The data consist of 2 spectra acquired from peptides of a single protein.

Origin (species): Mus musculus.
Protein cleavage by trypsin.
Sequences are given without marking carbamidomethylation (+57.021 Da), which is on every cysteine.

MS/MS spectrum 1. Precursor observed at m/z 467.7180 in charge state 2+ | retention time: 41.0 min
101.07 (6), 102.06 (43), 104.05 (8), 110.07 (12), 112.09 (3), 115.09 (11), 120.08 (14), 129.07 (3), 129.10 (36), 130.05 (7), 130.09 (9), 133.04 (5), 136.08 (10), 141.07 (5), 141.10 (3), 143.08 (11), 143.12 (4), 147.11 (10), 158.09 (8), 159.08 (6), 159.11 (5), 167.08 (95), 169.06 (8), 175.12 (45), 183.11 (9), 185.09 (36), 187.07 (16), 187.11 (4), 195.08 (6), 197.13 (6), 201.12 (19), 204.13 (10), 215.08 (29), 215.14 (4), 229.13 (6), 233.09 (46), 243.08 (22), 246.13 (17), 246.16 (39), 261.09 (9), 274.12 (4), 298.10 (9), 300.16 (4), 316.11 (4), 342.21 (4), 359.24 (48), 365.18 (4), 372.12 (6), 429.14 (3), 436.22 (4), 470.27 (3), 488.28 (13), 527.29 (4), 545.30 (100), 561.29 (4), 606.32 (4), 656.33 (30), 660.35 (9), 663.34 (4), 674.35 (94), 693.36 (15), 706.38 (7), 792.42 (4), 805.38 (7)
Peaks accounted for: 175.12 y1 | 246.16 y2 | 359.24 y3 | 488.28 y4 | 545.30 y5 | 674.35 y6 | 805.38 y7 | 261.09 b2 | 158.09 y1-NH3 | 229.13 y2-NH3 | 342.21 y3-NH3 | 470.27 y4-H2O | 527.29 y5-H2O | 656.33 y6-H2O | 243.08 b2-H2O | 372.12 b3-H2O | 429.14 b4-H2O | 102.06 a1 | 233.09 a2 | 159.08 internal-EG-CO | 169.06 internal-EG-H2O | 187.07 internal-EG | 298.10 internal-EGE-H2O | 300.16 internal-GEL | 316.11 internal-EGE | 104.05 imm M | 112.09 imm R-NH3
Proposed peptides:
1. EMEGELAR	high

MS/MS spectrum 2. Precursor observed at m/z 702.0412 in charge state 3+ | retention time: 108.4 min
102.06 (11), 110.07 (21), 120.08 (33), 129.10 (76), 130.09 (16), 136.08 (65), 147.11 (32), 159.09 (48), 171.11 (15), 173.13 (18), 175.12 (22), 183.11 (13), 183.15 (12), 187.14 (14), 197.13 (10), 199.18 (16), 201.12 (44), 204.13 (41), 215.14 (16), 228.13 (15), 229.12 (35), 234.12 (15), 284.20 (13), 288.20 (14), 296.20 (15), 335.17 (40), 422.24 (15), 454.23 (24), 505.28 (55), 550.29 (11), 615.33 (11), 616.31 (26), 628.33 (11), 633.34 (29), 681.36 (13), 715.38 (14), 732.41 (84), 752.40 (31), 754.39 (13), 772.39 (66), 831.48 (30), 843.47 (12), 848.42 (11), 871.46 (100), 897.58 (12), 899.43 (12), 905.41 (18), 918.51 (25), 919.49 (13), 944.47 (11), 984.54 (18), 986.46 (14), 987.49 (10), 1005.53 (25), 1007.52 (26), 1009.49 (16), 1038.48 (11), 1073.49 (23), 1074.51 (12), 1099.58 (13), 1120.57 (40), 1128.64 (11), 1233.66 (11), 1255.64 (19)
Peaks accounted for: 147.11 y1 | 204.13 y2 | 335.17 y3 | 505.28 y5 | 633.34 y6 | 732.41 y7 | 831.48 y8 | 918.51 y9 | 1005.53 y10 | 1120.57 y11 | 628.33 b8 | 715.38 b9 | 772.39 b10 | 871.46 b11 | 984.54 b12 | 1099.58 b13 | 550.29 b13^2 | 129.10 y1-H2O | 130.09 y1-NH3 | 616.31 y6-NH3 | 183.11 b2-NH3 | 296.20 b3-NH3 | 754.39 b10-H2O | 1255.64 b15-H2O | 843.47 a11 | 171.11 internal-GL | 228.13 internal-VQ | 229.12 internal-LD
Proposed peptides:
1. KALSGGGGSGVLDSSVVQGLMGK	high
Another precursor seems to contribute: VTIAQGYDALSSM(+15.99)ANISGYK (3+, m/z 702.35): 201.12 b2 | 454.23 y4 | 681.36 y6 | 752.40 y7 | 848.42 b8 | 899.43 y8 | 986.46 y9 | 1073.49 y10

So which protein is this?
Laminin subunit gamma-2 (Lamc2, G5E874).

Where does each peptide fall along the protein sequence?
KALSGGGGSGVLDSSVVQGLMGK (798-820), EMEGELAR (1055-1062).

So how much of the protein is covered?
Sequence coverage: 31/1193 residues, 3%.